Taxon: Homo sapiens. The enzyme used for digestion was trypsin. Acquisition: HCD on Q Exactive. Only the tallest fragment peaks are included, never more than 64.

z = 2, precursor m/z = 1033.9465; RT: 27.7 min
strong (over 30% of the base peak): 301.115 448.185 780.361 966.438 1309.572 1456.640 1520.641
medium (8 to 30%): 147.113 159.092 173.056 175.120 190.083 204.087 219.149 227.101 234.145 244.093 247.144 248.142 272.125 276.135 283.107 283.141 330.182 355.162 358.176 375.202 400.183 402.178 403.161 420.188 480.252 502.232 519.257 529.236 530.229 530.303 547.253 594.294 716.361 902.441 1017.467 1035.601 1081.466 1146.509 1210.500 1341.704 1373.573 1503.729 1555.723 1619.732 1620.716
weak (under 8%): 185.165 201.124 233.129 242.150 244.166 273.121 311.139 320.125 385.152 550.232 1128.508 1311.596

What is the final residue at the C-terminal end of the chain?
It is lysine (K).

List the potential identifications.
#1 GDQFVFYEDWGENM(ox)VSK 99%

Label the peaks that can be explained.
y1	147.113
W immonium	159.092
b2	173.056
internal FV-CO	219.149
y2	234.145
internal DQ	244.093
internal FV	247.144
internal QF-CO	248.142
a3	273.121
internal QF	276.135
b3-H2O	283.107
b3	301.115
internal FY	311.139
internal QFV	375.202
a4	420.188
b4	448.185
y4	480.252
a5	519.257
b5-NH3	530.229
b5	547.253
y5	594.294
y7-CH4SO	716.361
y7	780.361
y8-CH4SO	902.441
y8	966.438
y9-CH4SO	1017.467
y9	1081.466
y10-CH4SO	1146.509
y10	1210.500
y11-CH4SO	1309.572
y11	1373.573
y12-CH4SO	1456.640
y12	1520.641

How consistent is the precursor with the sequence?
The m/z calculates to 1033.9437, so the error is +2.8 ppm.